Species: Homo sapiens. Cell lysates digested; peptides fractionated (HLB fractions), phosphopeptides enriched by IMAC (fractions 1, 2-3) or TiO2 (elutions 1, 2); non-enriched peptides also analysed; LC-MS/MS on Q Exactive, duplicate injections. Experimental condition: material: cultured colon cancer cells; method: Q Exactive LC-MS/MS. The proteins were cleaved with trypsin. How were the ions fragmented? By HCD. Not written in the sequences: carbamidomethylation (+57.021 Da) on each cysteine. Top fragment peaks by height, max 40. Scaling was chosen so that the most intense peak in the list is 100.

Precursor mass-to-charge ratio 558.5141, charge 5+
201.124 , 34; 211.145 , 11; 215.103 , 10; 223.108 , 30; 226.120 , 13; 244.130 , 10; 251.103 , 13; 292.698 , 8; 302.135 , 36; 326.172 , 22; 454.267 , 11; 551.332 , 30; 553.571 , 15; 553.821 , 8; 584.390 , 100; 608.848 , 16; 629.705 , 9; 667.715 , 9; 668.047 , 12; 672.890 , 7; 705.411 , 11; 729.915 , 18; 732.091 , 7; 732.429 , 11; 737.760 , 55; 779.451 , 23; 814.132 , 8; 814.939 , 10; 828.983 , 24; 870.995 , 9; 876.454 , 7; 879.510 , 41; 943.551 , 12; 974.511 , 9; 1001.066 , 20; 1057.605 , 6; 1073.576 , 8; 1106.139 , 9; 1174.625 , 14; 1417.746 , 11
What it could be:
* YSVDIPLDKTVVNKDVFRDPALKR, 0.99
Mods: none; Formula: C126H206N34O37; Calculated monoisotopic mass: 2787.5283 Da; Share of listed intensity explained: 82%; Backbone bonds with an ion: 13 of 23; Source protein: Large ribosomal subunit protein eL27 (RPL27, P61353); Residues: 85-108; Species: Homo sapiens; Precursor neutral mass: 2787.534 Da
Marked peaks:
  201.124 internal TV
  211.145 internal IP
  215.103 internal VD
  223.108 a2
  244.130 internal DK
  251.103 b2
  292.698 y5^2+
  302.135 internal SVD
  326.172 internal DIP
  454.267 internal PLDK
  551.332 y9^2+
  584.390 y5
  608.848 y10^2+
  667.715 y17^3+
  668.047 y17^3+ iso1
  672.890 y11^2+
  705.411 y18^3+
  729.915 y12^2+
  737.760 y19^3+
  779.451 y13^2+
  828.983 y14^2+
  870.995 y15-NH3^2+
  879.510 y15^2+
  943.551 y16^2+
  1001.066 y17^2+
  1057.605 y18^2+
  1106.139 y19^2+